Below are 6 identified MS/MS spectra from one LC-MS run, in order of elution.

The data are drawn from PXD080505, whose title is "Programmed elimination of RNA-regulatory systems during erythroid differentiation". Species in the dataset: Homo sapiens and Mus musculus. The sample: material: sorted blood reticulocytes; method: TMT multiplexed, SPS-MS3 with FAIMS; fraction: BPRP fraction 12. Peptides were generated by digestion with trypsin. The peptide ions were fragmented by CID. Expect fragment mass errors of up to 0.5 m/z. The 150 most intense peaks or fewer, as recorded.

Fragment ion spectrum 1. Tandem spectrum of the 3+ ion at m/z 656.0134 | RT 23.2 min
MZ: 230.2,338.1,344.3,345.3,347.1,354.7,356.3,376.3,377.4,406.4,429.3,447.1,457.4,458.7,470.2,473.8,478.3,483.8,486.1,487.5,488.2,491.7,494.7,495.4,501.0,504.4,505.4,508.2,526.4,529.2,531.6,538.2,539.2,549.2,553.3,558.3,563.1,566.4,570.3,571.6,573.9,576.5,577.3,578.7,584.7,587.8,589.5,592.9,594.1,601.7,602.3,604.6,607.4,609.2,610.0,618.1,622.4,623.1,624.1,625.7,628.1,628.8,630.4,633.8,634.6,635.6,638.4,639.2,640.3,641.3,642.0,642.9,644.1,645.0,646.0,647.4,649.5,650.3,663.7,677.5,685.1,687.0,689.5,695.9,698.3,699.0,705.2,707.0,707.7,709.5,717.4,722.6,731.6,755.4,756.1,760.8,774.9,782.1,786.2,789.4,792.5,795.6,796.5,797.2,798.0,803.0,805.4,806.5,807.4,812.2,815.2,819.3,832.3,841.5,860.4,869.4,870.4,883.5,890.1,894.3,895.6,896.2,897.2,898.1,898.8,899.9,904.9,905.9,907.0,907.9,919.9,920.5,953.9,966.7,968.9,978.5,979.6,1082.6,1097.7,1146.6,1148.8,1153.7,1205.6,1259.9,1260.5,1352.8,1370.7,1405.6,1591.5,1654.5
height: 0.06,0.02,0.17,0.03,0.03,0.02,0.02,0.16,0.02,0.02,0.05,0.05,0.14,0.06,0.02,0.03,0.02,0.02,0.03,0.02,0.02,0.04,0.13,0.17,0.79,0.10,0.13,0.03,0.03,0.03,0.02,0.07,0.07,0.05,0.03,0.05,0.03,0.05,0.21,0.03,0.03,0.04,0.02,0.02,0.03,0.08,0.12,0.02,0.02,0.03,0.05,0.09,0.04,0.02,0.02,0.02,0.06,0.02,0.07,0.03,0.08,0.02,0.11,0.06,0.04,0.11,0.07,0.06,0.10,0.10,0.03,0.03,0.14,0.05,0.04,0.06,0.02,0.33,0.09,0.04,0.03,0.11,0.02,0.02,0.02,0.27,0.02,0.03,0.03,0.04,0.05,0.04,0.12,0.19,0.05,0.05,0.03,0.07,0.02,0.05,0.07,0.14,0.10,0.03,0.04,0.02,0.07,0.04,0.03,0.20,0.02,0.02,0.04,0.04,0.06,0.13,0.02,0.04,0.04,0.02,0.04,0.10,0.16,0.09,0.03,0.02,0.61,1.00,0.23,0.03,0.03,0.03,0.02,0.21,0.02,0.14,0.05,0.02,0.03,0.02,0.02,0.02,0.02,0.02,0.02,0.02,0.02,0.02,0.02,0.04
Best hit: (+229.16)-NIIHGSDSVESAEK(+229.16) + a sodium ion in place of a proton (+21.982 Da) (site open)
Confidence: 0.90
Annotated peaks:
376.3 y1 +K(+229.16)
505.4 y2 +E
576.5 y3 +A
663.7 y4 +S
792.5 y5 +E
978.5 y7 +SV
630.4 y10^2 +GSD(+21.98)
699.0 y11^2 +H
755.4 y12^2 +I
812.2 y13^2 +I
344.3 b1 +(+229.16)-N
457.4 b2 +I
570.3 b3 +I
494.7 b7^2
587.8 b9^2 +SV
731.6 b12^2 +ESA
689.5 b4-H2O
687.0 b11-H2O^2
429.3 a2
650.3 parent-H2O^3
377.4 y1 13C
577.3 y3 13C
979.6 y7 13C

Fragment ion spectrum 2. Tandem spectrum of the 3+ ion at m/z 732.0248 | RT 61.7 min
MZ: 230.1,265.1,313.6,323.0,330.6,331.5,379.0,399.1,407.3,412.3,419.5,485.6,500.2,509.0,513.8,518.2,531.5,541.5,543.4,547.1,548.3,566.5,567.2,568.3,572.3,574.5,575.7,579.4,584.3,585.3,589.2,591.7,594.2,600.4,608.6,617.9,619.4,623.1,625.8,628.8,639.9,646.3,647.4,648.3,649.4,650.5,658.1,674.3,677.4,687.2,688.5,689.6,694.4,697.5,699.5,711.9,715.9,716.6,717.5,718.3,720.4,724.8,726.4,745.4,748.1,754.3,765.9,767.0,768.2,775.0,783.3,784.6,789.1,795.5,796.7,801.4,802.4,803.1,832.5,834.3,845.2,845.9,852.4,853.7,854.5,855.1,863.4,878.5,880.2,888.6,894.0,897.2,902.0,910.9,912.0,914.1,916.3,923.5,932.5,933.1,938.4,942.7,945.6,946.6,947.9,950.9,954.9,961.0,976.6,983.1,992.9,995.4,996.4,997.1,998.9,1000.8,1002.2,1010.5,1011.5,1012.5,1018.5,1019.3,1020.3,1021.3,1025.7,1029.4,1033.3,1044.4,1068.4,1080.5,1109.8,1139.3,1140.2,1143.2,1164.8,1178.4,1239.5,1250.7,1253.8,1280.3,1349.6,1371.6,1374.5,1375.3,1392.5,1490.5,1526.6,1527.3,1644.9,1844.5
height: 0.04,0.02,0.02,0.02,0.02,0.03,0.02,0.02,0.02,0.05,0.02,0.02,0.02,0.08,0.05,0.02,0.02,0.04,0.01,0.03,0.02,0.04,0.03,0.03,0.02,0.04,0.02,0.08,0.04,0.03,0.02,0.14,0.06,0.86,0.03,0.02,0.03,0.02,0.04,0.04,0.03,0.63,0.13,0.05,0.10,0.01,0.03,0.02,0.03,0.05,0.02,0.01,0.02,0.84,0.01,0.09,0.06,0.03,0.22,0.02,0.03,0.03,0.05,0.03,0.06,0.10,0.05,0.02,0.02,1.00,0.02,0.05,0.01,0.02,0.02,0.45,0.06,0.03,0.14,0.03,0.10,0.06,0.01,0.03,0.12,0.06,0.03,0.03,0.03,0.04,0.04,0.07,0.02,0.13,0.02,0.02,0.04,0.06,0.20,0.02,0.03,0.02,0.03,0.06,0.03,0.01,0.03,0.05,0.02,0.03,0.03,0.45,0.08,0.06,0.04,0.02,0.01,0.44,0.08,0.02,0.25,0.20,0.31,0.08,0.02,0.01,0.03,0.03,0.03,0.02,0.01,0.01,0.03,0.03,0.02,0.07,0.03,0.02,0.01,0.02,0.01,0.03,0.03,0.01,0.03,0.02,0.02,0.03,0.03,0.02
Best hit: (+229.16)-TSIDAYDNFDNISLAQR plus a sodium ion in place of a proton (+21.982 Da), site not determined
Confidence: 0.90
Annotated peaks:
801.4 y7
938.4 y8 +D(+21.98)
600.4 y10^2 +NF
775.0 y13^2 +AYD
832.5 y14^2 +D
932.5 y16^2 +SI
646.3 b4
717.5 b5 +A
995.4 b7 +YD
628.8 b9^2 +NF
697.5 b10^2 +D(+21.98)
754.3 b11^2 +N
854.5 b13^2 +IS
910.9 b14^2 +L
1010.5 b16^2 +AQ
845.2 b13-H2O^2
591.7 y10-NH3^2 or y10-H2O^2
647.4 b4 13C
802.4 y7 13C
996.4 b7 13C

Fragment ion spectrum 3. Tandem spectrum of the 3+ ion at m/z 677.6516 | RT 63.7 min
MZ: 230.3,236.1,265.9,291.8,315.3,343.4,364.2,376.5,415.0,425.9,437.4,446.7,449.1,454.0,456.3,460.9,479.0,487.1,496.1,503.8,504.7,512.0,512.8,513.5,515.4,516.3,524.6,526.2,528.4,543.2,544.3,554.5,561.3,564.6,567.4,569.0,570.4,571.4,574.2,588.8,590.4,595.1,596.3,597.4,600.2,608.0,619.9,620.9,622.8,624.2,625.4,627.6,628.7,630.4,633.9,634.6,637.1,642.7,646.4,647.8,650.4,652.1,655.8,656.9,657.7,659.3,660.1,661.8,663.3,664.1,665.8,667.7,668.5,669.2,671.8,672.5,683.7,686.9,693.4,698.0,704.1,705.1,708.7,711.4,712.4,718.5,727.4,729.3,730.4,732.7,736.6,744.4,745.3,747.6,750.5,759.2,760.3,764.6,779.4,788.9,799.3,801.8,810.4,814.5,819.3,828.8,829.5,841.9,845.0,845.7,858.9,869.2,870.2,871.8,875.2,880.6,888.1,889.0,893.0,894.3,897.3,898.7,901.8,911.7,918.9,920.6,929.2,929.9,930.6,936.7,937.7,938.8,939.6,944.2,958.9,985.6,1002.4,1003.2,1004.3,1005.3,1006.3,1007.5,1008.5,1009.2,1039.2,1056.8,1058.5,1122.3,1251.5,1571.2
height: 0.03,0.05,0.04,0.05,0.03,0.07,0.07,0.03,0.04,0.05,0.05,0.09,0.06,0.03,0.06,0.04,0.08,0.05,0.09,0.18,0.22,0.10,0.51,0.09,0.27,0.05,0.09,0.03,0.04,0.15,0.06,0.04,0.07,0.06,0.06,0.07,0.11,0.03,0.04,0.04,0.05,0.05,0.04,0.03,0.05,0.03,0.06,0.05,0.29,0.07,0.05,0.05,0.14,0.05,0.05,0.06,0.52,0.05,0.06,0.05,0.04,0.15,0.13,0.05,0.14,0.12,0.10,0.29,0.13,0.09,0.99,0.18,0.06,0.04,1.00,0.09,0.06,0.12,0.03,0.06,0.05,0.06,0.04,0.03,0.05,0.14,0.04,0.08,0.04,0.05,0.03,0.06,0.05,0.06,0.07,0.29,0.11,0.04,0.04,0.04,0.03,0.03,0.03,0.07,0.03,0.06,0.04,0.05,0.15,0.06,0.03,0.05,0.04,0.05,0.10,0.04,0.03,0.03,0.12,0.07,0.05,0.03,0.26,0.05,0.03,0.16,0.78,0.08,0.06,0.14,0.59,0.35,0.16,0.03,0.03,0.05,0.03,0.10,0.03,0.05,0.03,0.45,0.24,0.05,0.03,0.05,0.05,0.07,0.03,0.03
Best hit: (+229.16)-LISWYDNEYGYSNR + a sodium ion in place of a proton (+21.982 Da) (site open)
Confidence: 0.90
Annotated peaks:
759.2 y6
512.8 y8^2 +NE(+21.98)
570.4 y9^2 +D
652.1 y10^2 +Y
845.0 y13^2 +ISW
456.3 b2 +(+229.16)-LI
543.2 b3 +S
729.3 b4 +W
1007.5 b6 +YD
637.1 b8^2 +NE(+21.98)
718.5 b9^2 +Y
929.2 b13^2
503.8 y8-H2O^2
515.4 a3
446.7 y7-H2O^2 or b5^2
671.8 parent-H2O^3
544.3 b3 13C
730.4 b4 13C
760.3 y6 13C
1008.5 b6 13C

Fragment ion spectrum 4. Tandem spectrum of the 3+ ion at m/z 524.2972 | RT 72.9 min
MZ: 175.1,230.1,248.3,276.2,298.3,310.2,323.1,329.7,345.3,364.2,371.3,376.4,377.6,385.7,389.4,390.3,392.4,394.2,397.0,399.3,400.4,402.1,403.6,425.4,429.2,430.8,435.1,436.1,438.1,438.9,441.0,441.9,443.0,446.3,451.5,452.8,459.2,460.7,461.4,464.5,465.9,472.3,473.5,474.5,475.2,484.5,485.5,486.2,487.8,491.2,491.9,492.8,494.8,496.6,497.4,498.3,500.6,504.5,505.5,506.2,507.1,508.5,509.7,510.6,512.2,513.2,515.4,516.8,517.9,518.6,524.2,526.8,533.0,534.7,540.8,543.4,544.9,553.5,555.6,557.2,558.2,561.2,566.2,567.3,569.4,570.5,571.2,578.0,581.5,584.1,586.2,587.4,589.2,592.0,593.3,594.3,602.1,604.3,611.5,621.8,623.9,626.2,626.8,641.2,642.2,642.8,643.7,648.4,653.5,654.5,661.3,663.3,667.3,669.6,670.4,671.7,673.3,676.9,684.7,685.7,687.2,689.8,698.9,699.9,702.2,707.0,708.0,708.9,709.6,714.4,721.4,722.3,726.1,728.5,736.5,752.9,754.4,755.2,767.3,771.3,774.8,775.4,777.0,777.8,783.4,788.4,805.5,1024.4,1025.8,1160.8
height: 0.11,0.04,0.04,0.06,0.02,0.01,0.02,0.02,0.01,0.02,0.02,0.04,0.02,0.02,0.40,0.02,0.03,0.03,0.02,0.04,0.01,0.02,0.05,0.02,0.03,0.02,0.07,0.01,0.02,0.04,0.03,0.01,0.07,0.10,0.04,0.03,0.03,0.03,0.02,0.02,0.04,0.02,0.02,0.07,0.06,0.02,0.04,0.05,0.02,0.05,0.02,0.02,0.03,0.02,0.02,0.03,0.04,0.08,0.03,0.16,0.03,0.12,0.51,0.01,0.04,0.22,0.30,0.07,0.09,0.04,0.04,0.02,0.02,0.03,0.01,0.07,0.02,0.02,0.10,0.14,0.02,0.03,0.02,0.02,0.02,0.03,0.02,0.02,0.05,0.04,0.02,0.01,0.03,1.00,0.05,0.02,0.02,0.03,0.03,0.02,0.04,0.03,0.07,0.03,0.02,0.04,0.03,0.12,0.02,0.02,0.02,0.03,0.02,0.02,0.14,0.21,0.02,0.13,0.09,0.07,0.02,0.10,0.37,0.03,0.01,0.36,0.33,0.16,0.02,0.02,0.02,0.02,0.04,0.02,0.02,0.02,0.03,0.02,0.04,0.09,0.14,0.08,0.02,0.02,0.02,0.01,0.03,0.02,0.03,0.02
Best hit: (+229.16)-GAAGALLVYDITR plus a sodium ion in place of a proton (+21.982 Da), site not determined
Confidence: 0.90
Annotated peaks:
175.1 y1 +R
276.2 y2 +T
389.4 y3 +I
429.2 b3 +(+229.16)-GAA
486.2 b4 +G
557.2 b5 +A
670.4 b6 +L
592.0 b10^2
648.4 b11^2 +I
698.9 b12^2 +T
390.3 y3 13C
558.2 b5 13C

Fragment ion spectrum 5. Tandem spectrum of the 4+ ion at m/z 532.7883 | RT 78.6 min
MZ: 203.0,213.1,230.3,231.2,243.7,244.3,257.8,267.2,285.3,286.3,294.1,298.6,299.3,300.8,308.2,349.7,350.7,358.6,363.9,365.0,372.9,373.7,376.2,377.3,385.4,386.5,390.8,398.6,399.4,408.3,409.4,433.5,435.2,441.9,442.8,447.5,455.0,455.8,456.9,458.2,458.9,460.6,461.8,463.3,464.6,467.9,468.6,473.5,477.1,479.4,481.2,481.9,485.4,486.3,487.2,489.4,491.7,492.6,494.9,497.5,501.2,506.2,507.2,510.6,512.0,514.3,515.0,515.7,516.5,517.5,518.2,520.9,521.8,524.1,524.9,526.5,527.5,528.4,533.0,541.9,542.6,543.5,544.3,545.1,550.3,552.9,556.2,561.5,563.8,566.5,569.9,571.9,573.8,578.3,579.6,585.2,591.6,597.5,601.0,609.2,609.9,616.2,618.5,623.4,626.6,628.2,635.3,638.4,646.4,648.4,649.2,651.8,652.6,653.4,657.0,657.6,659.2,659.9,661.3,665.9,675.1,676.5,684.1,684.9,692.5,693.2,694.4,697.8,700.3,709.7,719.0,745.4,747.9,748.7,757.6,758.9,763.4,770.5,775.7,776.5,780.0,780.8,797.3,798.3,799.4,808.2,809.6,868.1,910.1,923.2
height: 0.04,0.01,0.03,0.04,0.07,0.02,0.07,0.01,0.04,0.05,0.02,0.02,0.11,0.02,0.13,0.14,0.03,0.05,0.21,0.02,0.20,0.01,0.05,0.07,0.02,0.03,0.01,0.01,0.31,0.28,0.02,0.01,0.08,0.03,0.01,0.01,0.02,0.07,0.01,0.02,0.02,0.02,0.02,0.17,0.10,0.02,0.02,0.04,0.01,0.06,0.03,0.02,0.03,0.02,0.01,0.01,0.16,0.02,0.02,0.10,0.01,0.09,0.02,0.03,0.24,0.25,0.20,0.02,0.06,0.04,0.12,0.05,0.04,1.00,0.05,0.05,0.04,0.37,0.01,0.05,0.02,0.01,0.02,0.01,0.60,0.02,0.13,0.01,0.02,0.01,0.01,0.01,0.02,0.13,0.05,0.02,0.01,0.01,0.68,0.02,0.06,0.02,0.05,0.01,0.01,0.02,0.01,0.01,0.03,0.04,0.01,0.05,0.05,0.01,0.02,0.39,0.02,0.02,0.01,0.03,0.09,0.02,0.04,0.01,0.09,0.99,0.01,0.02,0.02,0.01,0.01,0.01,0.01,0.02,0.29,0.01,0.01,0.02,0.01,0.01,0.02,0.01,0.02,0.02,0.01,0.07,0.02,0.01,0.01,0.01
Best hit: (+229.16)-FHTEALTALLSDDSK(+229.16) with a sodium ion in place of a proton (+21.982 Da) (unlocalised)
Confidence: 0.90
Annotated peaks:
376.2 y1 +K(+229.16)
463.3 y2 +S
578.3 y3 +D
515.0 y7^2
550.3 y8^2 +A
601.0 y9^2 +T
657.6 y10^2 +L
693.2 y11^2 +A
757.6 y12^2 +E
377.3 b1 +(+229.16)-F
514.3 b2 +H
308.2 b3^2 +T
372.9 b4^2 +E
408.3 b5^2 +A
528.4 parent-H2O^4

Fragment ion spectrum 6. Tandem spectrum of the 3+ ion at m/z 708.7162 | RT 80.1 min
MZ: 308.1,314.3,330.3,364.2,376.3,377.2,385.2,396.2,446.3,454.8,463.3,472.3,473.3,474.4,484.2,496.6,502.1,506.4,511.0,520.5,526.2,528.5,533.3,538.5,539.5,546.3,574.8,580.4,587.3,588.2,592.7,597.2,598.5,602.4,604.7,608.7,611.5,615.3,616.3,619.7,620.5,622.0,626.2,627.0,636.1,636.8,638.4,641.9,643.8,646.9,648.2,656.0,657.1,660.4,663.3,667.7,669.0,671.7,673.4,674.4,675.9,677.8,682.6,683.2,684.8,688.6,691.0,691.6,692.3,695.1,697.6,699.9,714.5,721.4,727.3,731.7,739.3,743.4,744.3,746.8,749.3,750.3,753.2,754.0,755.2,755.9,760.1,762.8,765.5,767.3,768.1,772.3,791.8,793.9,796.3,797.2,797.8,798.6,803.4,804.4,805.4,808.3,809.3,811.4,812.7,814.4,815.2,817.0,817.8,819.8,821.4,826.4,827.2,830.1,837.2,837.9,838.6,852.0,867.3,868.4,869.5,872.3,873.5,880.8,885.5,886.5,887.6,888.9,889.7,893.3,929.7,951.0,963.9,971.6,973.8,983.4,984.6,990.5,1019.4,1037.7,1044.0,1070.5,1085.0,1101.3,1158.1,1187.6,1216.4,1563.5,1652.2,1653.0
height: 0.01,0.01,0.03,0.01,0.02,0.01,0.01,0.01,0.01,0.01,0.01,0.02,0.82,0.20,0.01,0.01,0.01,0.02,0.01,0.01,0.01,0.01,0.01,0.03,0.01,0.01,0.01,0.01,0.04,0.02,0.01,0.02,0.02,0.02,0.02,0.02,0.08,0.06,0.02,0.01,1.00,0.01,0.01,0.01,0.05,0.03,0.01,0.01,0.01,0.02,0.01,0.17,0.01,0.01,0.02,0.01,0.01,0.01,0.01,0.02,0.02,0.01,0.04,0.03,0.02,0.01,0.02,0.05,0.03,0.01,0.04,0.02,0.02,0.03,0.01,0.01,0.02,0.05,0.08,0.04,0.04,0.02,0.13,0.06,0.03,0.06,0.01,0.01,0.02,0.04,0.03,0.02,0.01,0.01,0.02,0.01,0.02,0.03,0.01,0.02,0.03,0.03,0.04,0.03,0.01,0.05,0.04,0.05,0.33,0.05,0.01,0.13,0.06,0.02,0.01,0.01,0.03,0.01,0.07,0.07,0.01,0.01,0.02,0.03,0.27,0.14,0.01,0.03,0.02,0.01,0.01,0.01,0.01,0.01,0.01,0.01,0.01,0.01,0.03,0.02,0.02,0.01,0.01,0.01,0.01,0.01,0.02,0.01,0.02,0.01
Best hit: ISFPAVQAAPSFSNSFPK(+229.16)
Confidence: 0.99
Annotated peaks:
376.3 y1 +K(+229.16)
473.3 y2 +P
620.5 y9^2
656.0 y10^2 +A
691.6 y11^2 +A
888.9 y15^2
615.3 b6
743.4 b7 +Q
814.4 b8 +A
885.5 b9 +A
753.2 b15^2
826.4 b16^2 +F
611.5 y9-H2O^2
330.3 b3-H2O
868.4 b9-NH3
817.8 b16-H2O^2
587.3 a6
474.4 y2 13C
616.3 b6 13C
869.5 b9-NH3 13C
886.5 b9 13C